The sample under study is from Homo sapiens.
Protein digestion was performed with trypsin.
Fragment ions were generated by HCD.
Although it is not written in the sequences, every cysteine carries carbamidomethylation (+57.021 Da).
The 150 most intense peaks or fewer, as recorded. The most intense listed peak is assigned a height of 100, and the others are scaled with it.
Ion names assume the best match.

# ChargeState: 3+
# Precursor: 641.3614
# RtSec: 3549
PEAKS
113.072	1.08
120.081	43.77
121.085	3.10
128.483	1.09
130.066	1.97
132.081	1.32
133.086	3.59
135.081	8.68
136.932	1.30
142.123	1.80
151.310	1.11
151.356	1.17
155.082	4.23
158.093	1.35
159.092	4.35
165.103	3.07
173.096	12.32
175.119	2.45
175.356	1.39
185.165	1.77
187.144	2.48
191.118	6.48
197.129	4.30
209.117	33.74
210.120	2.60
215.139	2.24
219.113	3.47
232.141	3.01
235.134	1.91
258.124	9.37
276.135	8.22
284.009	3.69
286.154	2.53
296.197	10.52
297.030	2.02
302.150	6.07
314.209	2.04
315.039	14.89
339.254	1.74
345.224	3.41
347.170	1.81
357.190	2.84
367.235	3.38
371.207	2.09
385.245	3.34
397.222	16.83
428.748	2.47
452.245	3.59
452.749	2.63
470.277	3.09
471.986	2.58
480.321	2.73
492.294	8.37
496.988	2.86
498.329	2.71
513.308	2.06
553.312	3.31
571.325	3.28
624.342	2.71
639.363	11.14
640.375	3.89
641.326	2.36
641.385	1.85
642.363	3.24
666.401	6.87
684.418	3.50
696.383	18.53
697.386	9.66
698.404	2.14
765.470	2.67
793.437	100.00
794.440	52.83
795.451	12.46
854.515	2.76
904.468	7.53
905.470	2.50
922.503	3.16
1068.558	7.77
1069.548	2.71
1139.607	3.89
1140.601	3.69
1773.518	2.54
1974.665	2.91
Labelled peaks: 175.119 [y1 +R]; 232.141 [y2 +G]; 345.224 [y3 +L]; 492.294 [y4 +F]; 639.363 [y5 +F]; 696.383 [y6 +G]; 793.437 [y7 +P]; 397.222 [y7^2+]; 1068.558 [y9 +FQ]; 1139.607 [y10 +A]; 215.139 [b2 +LT]; 314.209 [b3 +V]; 498.329 [b5 +LA]; 854.515 [b8 +WVA]; 158.093 [y1-NH3]; 904.468 [y8-NH3]; 197.129 [b2-H2O]; 296.197 [b3-H2O]; 480.321 [b5-H2O]; 666.401 [b6-H2O]; 765.470 [b7-H2O]; 187.144 [a2]; 155.082 [internal PG]; 191.118 [internal AF-CO]; 219.113 [internal AF]; 258.124 [internal AW]; 276.135 [internal FQ]; 286.154 [internal WV]; 302.150 [internal PGF]; 347.170 [internal AFQ]; 357.190 [internal AWV]; 371.207 [internal LAW]; 385.245 [internal TVLA]; 470.277 [internal VLAW]; 120.081 [F immonium]; 159.092 [W immonium]; 121.085 [F immonium 13C]; 697.386 [y6 13C]; 794.440 [y7 13C]; 905.470 [y8-NH3 13C]; 1140.601 [y10 13C]
First choice: LTVLAWVAFQPGFFLGR [highly likely, 95%]
PTMs: none
Elemental formula: C96H140N22O20
Cleavages seen: 12 of 16
Protein: Nyctalopin (NYX, Q9GZU5)
Protein positions: 309-325
Protein's organism: Homo sapiens
Precursor neutral mass: 1921.062 Da
Order not fixed by the main ion series: L1-T2, L4-A5, W6-V7, F9-Q10